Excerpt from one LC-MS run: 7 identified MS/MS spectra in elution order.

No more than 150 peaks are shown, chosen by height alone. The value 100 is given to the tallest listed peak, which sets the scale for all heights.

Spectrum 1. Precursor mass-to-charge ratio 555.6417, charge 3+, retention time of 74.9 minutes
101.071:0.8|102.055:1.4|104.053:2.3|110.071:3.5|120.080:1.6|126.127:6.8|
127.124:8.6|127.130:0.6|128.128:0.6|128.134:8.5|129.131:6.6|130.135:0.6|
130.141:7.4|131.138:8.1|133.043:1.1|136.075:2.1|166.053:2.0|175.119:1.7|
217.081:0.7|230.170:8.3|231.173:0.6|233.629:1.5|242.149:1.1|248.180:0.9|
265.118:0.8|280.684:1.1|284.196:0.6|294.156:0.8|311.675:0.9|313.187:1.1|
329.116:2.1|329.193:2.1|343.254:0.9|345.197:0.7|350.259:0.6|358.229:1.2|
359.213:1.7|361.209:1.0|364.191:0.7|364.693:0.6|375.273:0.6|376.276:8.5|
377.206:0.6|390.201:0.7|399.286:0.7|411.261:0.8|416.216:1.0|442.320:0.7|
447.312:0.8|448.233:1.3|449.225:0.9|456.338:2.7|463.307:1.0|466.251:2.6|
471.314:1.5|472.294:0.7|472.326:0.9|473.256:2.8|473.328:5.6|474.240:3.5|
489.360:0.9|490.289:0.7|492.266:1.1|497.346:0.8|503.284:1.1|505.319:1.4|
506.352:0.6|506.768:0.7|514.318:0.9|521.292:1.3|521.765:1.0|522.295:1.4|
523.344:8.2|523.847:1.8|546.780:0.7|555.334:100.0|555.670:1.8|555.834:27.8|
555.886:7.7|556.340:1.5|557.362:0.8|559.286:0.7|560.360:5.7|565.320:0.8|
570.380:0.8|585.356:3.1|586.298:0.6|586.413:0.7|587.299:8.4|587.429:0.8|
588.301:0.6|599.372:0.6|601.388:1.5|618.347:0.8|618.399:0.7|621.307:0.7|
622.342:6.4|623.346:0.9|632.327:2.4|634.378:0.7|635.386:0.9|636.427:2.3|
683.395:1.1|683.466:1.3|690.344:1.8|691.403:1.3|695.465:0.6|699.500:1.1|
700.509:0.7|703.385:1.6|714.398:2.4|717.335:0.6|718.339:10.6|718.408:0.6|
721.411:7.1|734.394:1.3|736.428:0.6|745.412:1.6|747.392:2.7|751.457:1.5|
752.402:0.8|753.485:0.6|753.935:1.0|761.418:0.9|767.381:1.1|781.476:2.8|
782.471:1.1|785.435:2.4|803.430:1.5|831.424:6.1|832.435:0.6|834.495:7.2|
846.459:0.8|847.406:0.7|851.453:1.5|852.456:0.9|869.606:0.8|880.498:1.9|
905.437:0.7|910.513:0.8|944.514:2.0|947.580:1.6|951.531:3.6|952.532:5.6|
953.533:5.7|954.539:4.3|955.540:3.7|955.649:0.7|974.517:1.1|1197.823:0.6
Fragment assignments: y1+ 376.276; y2+ 463.307; y3+ 560.360; y3++ 280.684; y4+ 691.403; b1+ 377.206; b2+ 490.289; b3+ 618.347; b4+ 747.392; b5+ 846.459; b6+ 974.517; b4-CH4SO+ 683.395; b6-CH4SO+ 910.513; immonium Q 101.071; immonium E 102.055; immonium M 104.053; cleaved tag 230.170; reporter ion 126.127; reporter ion 127.124; reporter ion 127.130; reporter ion 128.128; reporter ion 128.134; reporter ion 129.131; reporter ion 130.135; reporter ion 130.141; reporter ion 131.138; cleaved tag 13C 231.173
Candidates, best first: {"(tmt)-M(ox)LQEVQMPSK(tmt)": "90%"}
Molecular formula: C66[13C]8H127N15[15N]2O21S2 | Calculated monoisotopic mass: 1663.9043 Da | Precursor mass error: -0.6 ppm | Matched intensity: 20% | Cleavages seen: 9 of 9 | Taxon: Felis catus | Residues the ladder does not order: none

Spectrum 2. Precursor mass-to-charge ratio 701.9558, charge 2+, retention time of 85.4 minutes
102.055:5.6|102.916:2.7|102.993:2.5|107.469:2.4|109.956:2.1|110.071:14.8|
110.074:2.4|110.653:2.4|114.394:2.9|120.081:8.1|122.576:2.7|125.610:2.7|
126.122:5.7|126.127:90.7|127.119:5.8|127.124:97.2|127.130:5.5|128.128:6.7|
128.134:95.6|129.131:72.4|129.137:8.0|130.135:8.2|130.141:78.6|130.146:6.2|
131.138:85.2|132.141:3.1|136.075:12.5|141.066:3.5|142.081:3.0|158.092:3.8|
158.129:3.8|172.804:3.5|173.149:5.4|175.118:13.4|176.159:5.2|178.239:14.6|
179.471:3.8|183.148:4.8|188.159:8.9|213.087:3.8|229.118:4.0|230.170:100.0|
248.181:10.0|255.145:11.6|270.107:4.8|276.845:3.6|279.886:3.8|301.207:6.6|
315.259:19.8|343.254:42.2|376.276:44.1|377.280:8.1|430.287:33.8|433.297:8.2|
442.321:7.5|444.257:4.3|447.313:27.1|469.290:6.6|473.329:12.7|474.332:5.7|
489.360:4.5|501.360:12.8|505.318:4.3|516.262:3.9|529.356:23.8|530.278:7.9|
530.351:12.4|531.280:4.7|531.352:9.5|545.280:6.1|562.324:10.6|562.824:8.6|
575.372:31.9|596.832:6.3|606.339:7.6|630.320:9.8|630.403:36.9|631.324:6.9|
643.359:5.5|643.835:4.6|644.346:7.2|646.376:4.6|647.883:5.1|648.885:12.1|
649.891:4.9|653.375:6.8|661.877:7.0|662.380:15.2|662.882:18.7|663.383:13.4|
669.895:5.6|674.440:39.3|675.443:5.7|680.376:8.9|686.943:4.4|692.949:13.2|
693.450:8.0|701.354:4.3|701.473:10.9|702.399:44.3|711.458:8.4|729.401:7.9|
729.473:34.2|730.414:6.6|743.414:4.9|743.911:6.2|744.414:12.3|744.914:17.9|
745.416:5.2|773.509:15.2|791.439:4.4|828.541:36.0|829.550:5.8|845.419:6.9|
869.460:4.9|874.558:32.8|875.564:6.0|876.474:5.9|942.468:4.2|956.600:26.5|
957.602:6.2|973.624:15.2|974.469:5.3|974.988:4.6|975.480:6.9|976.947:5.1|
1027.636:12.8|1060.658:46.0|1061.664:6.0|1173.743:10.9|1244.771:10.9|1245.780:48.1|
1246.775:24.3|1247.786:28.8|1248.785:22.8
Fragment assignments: y1+ 376.276; y2+ 447.313; y3+ 575.372; y4+ 674.440; y5+ 773.509; y6+ 874.558; y7+ 973.624; y8+ 1060.658; b1+ 343.254; b2+ 430.287; b3+ 529.356; b4+ 630.403; b5+ 729.473; b6+ 828.541; b7+ 956.600; b8+ 1027.636; b5-H2O+ 711.458; a1+ 315.259; a3+ 501.360; a5+ 701.473; parent-H2O++ 692.949; cleaved tag 230.170; reporter ion 126.122; reporter ion 126.127; reporter ion 127.119; reporter ion 127.124; reporter ion 127.130; reporter ion 128.128; reporter ion 128.134; reporter ion 129.131; reporter ion 129.137; reporter ion 130.135; reporter ion 130.141; reporter ion 130.146; reporter ion 131.138; reporter ion 13C 132.141; y1+ 13C 377.280; y4+ 13C 675.443; parent-H2O++ 13C 693.450; b6+ 13C 829.550; y6+ 13C 875.564; b7+ 13C 957.602; y8+ 13C 1061.664
Candidates, best first: {"(tmt)-LSVTVVQAK(tmt)": "99%"}
Molecular formula: C58[13C]8H117N13[15N]2O17 | Calculated monoisotopic mass: 1401.8961 Da | Precursor mass error: +0.7 ppm | Matched intensity: 63% | Cleavages seen: 8 of 8 | Taxon: Felis catus | Residues the ladder does not order: none

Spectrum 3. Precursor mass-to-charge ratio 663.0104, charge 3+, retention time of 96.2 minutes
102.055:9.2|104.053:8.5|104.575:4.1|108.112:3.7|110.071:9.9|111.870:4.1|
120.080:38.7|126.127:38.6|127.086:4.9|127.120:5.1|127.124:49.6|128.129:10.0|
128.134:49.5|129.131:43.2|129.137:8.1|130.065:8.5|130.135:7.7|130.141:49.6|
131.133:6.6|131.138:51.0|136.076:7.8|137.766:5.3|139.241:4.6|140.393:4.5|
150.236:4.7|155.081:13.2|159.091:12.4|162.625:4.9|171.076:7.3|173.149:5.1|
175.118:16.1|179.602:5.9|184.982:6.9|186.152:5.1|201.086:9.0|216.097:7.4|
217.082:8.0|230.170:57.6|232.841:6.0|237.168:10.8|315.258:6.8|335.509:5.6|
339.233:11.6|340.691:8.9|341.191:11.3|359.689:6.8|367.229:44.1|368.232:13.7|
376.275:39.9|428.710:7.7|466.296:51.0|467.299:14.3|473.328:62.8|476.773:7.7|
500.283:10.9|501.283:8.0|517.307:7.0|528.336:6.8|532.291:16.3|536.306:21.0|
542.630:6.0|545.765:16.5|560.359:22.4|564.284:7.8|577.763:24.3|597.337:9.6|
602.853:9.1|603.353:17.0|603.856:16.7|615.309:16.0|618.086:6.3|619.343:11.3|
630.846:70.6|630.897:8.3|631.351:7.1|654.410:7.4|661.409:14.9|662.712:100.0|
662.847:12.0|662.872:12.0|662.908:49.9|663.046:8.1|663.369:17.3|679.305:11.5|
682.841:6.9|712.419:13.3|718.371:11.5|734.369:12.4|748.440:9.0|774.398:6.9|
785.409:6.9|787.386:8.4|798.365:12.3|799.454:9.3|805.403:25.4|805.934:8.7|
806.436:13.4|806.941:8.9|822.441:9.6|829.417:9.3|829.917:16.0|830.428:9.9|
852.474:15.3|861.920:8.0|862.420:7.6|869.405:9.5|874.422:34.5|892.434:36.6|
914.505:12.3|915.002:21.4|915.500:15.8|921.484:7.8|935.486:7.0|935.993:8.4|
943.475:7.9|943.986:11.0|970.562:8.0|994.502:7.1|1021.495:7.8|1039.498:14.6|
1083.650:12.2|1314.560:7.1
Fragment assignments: y1+ 376.275; y2+ 473.328; y2++ 237.168; y3+ 560.359; y4+ 661.409; y5+ 748.440; b3+ 532.291; b4+ 718.371; b5+ 805.403; b6+ 892.434; b7+ 1039.498; b5-H2O+ 787.386; b6-H2O+ 874.422; b7-H2O+ 1021.495; immonium E 102.055; immonium F 120.080; immonium W 159.091; cleaved tag 230.170; reporter ion 126.127; reporter ion 127.120; reporter ion 127.124; reporter ion 128.129; reporter ion 128.134; reporter ion 129.131; reporter ion 129.137; reporter ion 130.135; reporter ion 130.141; reporter ion 131.133; reporter ion 131.138
Candidates, best first: {"(tmt)-STNWSSFAESTSPK(tmt)": "99%"}
Molecular formula: C82[13C]8H137N19[15N]2O29 | Calculated monoisotopic mass: 1986.0100 Da | Precursor mass error: -0.3 ppm | Matched intensity: 39% | Cleavages seen: 10 of 13 | Taxon: Felis catus | Residues the ladder does not order: S1-N3, A8-E9

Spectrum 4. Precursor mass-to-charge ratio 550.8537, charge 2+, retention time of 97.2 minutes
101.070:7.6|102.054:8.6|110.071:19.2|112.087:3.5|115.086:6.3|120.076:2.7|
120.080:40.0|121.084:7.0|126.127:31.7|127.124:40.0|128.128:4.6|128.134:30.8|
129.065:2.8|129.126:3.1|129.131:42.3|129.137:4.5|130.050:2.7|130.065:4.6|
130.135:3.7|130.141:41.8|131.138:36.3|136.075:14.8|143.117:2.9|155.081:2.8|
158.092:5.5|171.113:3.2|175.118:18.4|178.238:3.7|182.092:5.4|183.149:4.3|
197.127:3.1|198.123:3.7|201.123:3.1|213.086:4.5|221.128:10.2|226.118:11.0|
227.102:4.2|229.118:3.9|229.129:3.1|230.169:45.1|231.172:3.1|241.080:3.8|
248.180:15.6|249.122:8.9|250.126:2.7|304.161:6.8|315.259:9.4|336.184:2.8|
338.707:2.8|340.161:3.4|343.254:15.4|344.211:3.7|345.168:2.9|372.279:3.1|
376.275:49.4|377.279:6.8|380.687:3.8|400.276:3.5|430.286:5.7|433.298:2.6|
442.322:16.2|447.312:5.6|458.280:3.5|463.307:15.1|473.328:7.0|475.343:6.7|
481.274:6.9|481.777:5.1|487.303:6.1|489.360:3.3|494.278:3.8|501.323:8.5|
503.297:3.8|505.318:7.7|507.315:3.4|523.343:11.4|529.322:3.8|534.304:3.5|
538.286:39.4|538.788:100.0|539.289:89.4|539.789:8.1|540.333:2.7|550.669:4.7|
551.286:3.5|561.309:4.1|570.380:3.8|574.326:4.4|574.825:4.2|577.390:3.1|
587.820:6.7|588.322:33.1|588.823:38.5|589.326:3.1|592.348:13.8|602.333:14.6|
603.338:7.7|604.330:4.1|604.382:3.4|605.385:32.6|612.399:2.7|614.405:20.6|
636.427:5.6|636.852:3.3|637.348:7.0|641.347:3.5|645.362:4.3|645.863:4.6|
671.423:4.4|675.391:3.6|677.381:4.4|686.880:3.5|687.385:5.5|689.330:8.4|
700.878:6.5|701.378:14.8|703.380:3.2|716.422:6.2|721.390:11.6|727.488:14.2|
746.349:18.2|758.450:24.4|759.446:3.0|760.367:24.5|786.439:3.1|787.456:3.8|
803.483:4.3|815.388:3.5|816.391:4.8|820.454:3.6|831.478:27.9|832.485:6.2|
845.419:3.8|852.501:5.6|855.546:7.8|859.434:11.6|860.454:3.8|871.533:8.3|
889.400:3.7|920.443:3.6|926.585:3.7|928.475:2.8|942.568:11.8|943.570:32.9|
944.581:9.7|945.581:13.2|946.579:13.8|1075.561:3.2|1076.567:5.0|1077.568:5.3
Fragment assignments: y1+ 175.118; y4+ 487.303; y6+ 671.423; y7+ 758.450; b1+ 343.254; b2+ 430.286; b3+ 501.323; b4+ 614.405; b5+ 727.488; b6+ 855.546; b7+ 926.585; y1-NH3+ 158.092; y2-NH3+ 229.129; a1+ 315.259; a3+ 473.328; immonium Q 101.070; immonium R-NH3 112.087; cleaved tag 230.169; reporter ion 126.127; reporter ion 127.124; reporter ion 128.128; reporter ion 128.134; reporter ion 129.126; reporter ion 129.131; reporter ion 129.137; reporter ion 130.135; reporter ion 130.141; reporter ion 131.138; cleaved tag 13C 231.172
Candidates, best first: {"(tmt)-ISALLQAR": "90%"}
Molecular formula: C46[13C]4H90N13[15N]O13 | Calculated monoisotopic mass: 1099.6916 Da | Precursor mass error: +1.1 ppm | Matched intensity: 28% | Cleavages seen: 7 of 7 | Taxon: Felis catus | Residues the ladder does not order: none

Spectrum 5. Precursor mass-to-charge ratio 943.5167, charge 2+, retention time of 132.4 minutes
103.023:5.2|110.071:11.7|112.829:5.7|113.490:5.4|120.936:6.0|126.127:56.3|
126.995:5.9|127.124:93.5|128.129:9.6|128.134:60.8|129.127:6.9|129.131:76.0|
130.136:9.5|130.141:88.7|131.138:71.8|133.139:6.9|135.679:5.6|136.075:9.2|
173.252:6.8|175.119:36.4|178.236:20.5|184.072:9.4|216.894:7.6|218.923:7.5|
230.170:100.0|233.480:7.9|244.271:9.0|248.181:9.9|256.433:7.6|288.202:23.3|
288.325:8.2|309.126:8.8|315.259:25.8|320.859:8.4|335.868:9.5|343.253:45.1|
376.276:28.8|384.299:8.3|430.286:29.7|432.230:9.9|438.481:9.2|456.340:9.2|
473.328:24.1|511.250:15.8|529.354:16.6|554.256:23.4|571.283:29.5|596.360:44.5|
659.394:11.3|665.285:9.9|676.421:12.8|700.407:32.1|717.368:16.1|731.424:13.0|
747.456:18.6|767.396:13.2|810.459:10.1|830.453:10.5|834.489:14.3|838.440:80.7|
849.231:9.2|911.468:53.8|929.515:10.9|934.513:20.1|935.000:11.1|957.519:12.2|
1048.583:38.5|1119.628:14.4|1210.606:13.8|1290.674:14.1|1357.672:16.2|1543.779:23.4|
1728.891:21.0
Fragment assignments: y1+ 175.119; y5+ 571.283; y7+ 767.396; y8+ 838.440; y12+ 1210.606; y13+ 1357.672; y15+ 1543.779; b1+ 343.253; b2+ 430.286; b3+ 529.354; b4+ 676.421; b5+ 747.456; b6+ 834.489; b8+ 1048.583; b9+ 1119.628; y5-NH3+ 554.256; a1+ 315.259; parent-H2O++ 934.513; parent-NH3++ 935.000; cleaved tag 230.170; reporter ion 126.127; reporter ion 127.124; reporter ion 128.129; reporter ion 128.134; reporter ion 129.127; reporter ion 129.131; reporter ion 130.136; reporter ion 130.141; reporter ion 131.138
Candidates, best first: {"(tmt)-LSVFASVDAPVPPSDR": "99%"}
Molecular formula: C82[13C]4H137N20[15N]O26 | Calculated monoisotopic mass: 1885.0148 Da | Precursor mass error: +2.1 ppm | Matched intensity: 65% | Cleavages seen: 10 of 15 | Taxon: Felis catus | Residues the ladder does not order: V7-D8, P10-V11, P12-D15

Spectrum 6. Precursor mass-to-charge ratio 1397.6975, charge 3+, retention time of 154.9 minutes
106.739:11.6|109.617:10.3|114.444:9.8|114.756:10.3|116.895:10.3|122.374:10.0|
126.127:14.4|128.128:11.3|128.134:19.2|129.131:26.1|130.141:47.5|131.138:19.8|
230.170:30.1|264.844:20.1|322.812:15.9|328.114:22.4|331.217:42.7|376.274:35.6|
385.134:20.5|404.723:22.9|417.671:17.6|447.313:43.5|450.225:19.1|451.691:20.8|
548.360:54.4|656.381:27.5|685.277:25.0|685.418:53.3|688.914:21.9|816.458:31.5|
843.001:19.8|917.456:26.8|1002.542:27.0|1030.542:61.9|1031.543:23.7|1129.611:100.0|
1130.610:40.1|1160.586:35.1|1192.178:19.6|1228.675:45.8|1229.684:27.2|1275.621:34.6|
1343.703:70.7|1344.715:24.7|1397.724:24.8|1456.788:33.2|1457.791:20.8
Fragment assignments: y1+ 376.274; y2+ 447.313; y3+ 548.360; y4+ 685.418; y5+ 816.458; y8+ 1160.586; y9+ 1275.621; b1+ 331.217; b4+ 656.381; b6+ 917.456; b7+ 1030.542; b8+ 1129.611; b9+ 1228.675; b10+ 1343.703; b11+ 1456.788; a7+ 1002.542; internal PDD 328.114; internal GPDD 385.134; cleaved tag 230.170; reporter ion 126.127; reporter ion 128.128; reporter ion 128.134; reporter ion 129.131; reporter ion 130.141; reporter ion 131.138; b7+ 13C 1031.543; b8+ 13C 1130.610; b9+ 13C 1229.684; b10+ 13C 1344.715; b11+ 13C 1457.791
Candidates, best first: {"(tmt)-TPEVTC(cam)LVVDLGPDDSDVQITWFVDNTEMHTAK(tmt)": "85%", "another sequence or form": "15%"}
Molecular formula: C178[13C]8H290N42[15N]2O61S2 | Calculated monoisotopic mass: 4190.0594 Da | Precursor mass error: +2.7 ppm | Matched intensity: 79% | Cleavages seen: 15 of 32 | Residues the ladder does not order: P2-V4, T5-C6, G12-V24, N26-E28

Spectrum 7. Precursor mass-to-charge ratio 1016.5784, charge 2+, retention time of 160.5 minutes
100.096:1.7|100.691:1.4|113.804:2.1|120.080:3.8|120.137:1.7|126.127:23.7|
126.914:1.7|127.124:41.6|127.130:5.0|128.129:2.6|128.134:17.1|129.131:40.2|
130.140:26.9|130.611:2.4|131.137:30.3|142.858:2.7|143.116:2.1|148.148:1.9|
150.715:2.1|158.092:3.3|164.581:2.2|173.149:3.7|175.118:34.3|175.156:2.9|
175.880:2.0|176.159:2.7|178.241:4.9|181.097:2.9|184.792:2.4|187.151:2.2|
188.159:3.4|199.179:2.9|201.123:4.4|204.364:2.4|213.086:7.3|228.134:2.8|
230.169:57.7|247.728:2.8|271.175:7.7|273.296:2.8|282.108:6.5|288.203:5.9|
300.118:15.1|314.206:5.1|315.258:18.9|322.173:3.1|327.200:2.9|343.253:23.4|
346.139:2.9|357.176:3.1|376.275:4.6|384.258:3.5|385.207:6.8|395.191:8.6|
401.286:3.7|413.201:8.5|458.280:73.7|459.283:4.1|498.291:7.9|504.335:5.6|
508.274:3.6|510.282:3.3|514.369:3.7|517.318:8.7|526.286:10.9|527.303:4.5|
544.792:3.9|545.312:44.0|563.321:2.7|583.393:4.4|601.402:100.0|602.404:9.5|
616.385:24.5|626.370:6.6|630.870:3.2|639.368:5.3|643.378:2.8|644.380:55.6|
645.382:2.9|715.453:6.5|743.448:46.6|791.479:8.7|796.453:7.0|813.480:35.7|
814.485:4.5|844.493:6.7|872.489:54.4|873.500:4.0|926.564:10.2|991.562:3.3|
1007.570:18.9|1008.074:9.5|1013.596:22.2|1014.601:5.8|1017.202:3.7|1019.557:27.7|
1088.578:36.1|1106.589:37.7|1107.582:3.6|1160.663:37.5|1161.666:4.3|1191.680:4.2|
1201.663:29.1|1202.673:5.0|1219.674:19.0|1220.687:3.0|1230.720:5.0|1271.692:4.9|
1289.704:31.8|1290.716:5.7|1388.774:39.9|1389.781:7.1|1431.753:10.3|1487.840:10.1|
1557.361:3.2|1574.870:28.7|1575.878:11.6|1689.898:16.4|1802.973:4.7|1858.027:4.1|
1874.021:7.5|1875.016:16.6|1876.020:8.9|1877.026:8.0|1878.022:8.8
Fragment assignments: y1+ 175.118; y2+ 288.203; y3+ 401.286; y4+ 514.369; y5+ 601.402; y7+ 813.480; y8+ 926.564; y9+ 1013.596; y10+ 1160.663; y11+ 1289.704; y12+ 1388.774; y13+ 1487.840; y14+ 1574.870; y15+ 1689.898; b1+ 343.253; b2+ 458.280; b3+ 545.312; b4+ 644.380; b5+ 743.448; b6+ 872.489; b7+ 1019.557; b8+ 1106.589; b9+ 1219.674; b11+ 1431.753; b15+ 1858.027; y1-NH3+ 158.092; y2-NH3+ 271.175; y3-NH3+ 384.258; y5-H2O+ 583.393; y7-NH3+ 796.453; y9-H2O++ 498.291; y11-H2O+ 1271.692; b3-H2O+ 527.303; b4-H2O+ 626.370; b8-H2O+ 1088.578; b9-H2O+ 1201.663; a1+ 315.258; a3+ 517.318; a4+ 616.385; a5+ 715.453; a6+ 844.493; a7+ 991.562; a9+ 1191.680; parent-H2O++ 1007.570; internal SI 201.123; internal PD 213.086; internal PDS-H2O 282.108; internal PDS 300.118; internal SLL 314.206; internal SIPD 413.201; internal PDSLL 526.286; internal PDSLLI 639.368; immonium F 120.080; cleaved tag 230.169; reporter ion 126.127; reporter ion 127.124; reporter ion 127.130; reporter ion 128.129; reporter ion 128.134; reporter ion 129.131; reporter ion 130.140; reporter ion 131.137; b2+ 13C 459.283; y5+ 13C 602.404; b4+ 13C 645.382; y7+ 13C 814.485; b6+ 13C 873.500; parent-H2O++ 13C 1008.074; y9+ 13C 1014.601; y10+ 13C 1161.666; b9-H2O+ 13C 1202.673; b9+ 13C 1220.687; y11+ 13C 1290.716; y12+ 13C 1389.781; y14+ 13C 1575.878
Candidates, best first: {"(tmt)-LDSVVEFSIPDSLLIR": "99%"}
Molecular formula: C90[13C]4H155N20[15N]O28 | Calculated monoisotopic mass: 2031.1455 Da | Precursor mass error: -1.6 ppm | Matched intensity: 87% | Cleavages seen: 14 of 15 | Taxon: Felis catus | Residues the ladder does not order: P10-D11

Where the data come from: The sample originates from Felis catus. Protease for the digest: trypsin. Data acquired on Orbitrap Fusion Lumos.